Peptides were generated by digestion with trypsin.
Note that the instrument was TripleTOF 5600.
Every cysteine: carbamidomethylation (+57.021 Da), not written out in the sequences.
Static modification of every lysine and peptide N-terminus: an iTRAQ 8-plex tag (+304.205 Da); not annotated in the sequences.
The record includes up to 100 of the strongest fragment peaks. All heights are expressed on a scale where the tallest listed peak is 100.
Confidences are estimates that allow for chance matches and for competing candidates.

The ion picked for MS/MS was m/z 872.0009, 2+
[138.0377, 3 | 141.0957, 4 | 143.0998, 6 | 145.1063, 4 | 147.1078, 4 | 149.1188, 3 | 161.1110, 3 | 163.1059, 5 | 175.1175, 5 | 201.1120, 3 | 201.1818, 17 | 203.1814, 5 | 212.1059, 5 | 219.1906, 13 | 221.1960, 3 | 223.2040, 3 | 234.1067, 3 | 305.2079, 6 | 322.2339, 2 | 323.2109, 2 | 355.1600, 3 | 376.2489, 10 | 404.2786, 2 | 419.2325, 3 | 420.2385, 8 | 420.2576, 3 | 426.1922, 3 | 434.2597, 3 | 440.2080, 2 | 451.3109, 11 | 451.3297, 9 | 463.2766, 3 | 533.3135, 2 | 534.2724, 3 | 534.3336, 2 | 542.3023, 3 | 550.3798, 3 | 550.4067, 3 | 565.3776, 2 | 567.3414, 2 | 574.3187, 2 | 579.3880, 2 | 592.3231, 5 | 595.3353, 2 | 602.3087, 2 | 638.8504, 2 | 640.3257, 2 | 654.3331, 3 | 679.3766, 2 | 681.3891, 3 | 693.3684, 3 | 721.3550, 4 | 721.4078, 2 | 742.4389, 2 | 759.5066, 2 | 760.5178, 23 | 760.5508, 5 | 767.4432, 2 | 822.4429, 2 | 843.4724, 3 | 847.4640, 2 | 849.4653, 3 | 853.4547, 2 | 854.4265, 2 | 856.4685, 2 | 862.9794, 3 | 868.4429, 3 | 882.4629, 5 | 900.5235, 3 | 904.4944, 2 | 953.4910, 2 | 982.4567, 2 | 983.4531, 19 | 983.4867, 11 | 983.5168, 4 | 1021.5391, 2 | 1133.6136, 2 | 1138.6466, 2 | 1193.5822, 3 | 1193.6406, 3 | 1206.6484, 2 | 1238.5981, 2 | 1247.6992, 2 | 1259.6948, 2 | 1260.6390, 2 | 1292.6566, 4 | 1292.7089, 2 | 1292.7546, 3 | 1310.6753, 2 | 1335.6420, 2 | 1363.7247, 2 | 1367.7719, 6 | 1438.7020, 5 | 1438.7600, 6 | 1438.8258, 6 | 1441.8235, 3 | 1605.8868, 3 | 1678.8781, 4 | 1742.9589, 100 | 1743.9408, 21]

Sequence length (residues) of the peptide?
Its length is 10 residues.

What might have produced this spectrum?
ASEEFDPLVK, probability 99%

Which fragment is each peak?
intact tag	305.2079
b1+	376.2489
y1+	451.3109
b2+	463.2766
y2+	550.3798
b3-H2O+	574.3187
b3+	592.3231
a4+	693.3684
b4+	721.3550
y4+	760.5178
precursor-H2O++	862.9794
b5+	868.4429
b6+	983.4531
b8+	1193.5822
b9+	1292.6566
precursor+	1742.9589

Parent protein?
PDZ domain-containing protein (Ahy_B03g063395, A0A444ZX67), residues 325 to 334; the same sequence is also encoded elsewhere (other genes: 1).

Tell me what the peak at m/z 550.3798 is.
Ion: y2+. m/z: 550.3798. Corresponds to the last 2 residues (VK), charge 1+.

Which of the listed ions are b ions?
b1, b2, b3, b4, b5, b6, b8 and b9.

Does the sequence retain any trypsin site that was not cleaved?
The peptide contains none.